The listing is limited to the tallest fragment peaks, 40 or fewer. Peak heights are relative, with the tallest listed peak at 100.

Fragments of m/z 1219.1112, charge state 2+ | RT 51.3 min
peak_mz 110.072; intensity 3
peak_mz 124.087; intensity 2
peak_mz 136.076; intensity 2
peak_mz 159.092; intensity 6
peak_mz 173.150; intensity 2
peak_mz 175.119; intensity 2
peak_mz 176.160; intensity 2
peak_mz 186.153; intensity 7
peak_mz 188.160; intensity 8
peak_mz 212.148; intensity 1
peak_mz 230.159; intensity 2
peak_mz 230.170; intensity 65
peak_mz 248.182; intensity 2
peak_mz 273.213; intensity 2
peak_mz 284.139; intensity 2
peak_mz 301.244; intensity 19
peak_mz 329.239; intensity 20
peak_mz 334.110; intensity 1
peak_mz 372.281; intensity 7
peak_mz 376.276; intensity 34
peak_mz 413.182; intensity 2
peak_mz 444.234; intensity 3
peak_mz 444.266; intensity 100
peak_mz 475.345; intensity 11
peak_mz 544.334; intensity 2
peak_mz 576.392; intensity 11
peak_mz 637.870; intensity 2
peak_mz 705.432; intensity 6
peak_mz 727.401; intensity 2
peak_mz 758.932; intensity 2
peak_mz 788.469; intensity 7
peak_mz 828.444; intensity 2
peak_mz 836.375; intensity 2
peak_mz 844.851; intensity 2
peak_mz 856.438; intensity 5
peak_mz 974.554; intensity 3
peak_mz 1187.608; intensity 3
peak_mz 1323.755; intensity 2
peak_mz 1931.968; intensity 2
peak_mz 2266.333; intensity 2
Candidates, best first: {"(tmt)-VDPWESEQAQWM(ox)ETVK(tmt)": "98%"}
Modifications: a TMT 6/10/11-plex tag on the N-terminus, oxidation on M12 and a TMT 6/10/11-plex tag on K16
Formula: C103[13C]8H167N23[15N]2O34S
Theoretical neutral mass: 2436.2037 Da
Precursor mass error: +1.7 ppm
Backbone bonds with an ion: 8 of 15
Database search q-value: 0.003
From protein: Nicotinamide/nicotinic acid mononucleotide adenylyltransferase 3 (Nmnat3, Q99JR6)
Protein positions: 80-95
Taxon: Mus musculus
Order taken from the database: P3-W4, S6-M12
Identified fragments: 159.092 (W immonium), 230.170 (intact tag), 284.139 (internal-PW), 301.244 (a1), 329.239 (b1), 376.276 (y1), 413.182 (internal-PWE), 444.266 (b2), 475.345 (y2), 576.392 (y3), 705.432 (y4), 727.401 (b4), 788.469 (y5-CH4SO), 828.444 (a5), 856.438 (b5), 974.554 (y6-CH4SO)

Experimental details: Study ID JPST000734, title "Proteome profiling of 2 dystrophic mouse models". Taxon: Mus musculus. Recorded for this sample: strain: C57BL/6 background; material: tibialis anterior muscle; health: mixed: healthy and Duchenne muscular dystrophy models; time: 80 weeks of age; multiplexed genotypes: wild type, mdx, mdx52 (3 mice each); fraction: IEF fraction 18. Digest: trypsin. Which instrument and fragmentation? Q Exactive and HCD.